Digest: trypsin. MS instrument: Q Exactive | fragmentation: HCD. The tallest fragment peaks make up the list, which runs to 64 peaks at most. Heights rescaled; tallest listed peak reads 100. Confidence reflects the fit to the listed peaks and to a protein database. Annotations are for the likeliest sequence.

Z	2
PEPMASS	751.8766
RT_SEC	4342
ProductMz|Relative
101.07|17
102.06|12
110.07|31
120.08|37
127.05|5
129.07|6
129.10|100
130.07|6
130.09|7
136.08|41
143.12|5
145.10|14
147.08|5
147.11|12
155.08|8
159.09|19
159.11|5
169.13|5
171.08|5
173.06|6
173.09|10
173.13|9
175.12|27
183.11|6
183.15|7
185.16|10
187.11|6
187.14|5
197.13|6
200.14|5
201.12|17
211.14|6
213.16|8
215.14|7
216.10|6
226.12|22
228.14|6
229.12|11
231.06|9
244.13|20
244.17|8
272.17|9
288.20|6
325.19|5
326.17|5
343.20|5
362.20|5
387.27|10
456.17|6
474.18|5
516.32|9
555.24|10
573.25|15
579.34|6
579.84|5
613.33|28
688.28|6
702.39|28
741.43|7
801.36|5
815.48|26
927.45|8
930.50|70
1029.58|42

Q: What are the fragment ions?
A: 930.50 is y7; 1029.58 is y8; 702.39 is y5; 175.12 is y1; 815.48 is y6; 159.09 is imm(W); 573.25 is b5; 102.06 is imm(E); 555.24 is b5-H2O; 387.27 is y3; 231.06 is b2; 516.32 is y4; 688.28 is b6; 288.20 is y2; 579.34 is y9²⁺; 456.17 is b4-H2O; 474.18 is b4; 343.20 is internal-DKV; 801.36 is b7

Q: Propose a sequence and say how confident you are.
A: DDDKVDIWEVLR 0.99

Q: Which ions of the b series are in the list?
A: b2, b4, b5, b6 and b7.

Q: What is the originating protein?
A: LD31969p (anon-EST:fe1H12, Q7K4M9), residues 536 to 547; number of other genes with the same peptide: 2.

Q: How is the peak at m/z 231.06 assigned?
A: m/z: 231.06 | Ion: b2 | Description: the first 2 residues (DD), charge 1+

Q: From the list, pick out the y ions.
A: y1, y2, y3, y4, y5, y6, y7, y8 and y9.